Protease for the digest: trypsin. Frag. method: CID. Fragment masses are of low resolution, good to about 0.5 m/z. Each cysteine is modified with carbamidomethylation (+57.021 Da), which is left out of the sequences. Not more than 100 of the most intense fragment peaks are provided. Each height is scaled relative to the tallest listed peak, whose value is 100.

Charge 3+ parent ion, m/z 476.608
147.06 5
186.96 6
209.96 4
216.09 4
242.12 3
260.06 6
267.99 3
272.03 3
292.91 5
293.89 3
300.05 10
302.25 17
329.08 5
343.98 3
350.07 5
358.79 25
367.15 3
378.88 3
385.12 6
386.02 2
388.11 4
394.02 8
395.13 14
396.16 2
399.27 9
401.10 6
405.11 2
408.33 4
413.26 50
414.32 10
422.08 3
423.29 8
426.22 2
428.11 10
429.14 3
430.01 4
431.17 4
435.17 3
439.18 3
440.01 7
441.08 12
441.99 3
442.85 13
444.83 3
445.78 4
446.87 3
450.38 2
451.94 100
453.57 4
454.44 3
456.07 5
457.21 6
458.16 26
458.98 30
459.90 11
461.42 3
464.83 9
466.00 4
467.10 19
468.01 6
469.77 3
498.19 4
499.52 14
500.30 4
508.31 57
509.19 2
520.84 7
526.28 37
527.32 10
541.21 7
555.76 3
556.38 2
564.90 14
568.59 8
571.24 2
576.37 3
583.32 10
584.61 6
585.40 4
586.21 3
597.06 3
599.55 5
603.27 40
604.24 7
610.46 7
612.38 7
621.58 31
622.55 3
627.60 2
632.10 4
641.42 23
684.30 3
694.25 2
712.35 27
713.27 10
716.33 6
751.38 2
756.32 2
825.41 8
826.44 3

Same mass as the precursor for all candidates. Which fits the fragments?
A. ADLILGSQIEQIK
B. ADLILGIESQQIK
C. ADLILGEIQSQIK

ADLILGEIQSQIK, option C.

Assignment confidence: near certain
Peak annotations:
- 451.94: y8^2+
- 508.31: y9^2+ or b5-18
- 413.26: b8^2+ or b4
- 603.27: y5
- 526.28: b5
- 621.58: y11^2+
- 712.35: b7
- 458.16: y4-17
- 358.79: y6^2+
- 641.42: b12^2+
- 302.25: y5^2+
- 395.13: b4-18
- 564.90: y10^2+
- 442.85: y8-18^2+
- 527.32: b5 isotope
- 713.27: b7 isotope
- 583.32: b6
- 300.05: b3
- 825.41: b8
- 604.24: y5 isotope
- 186.96: b2
- 716.33: y6
- 147.06: y1
- 826.44: b8 isotope
- 396.16: b4-18 isotope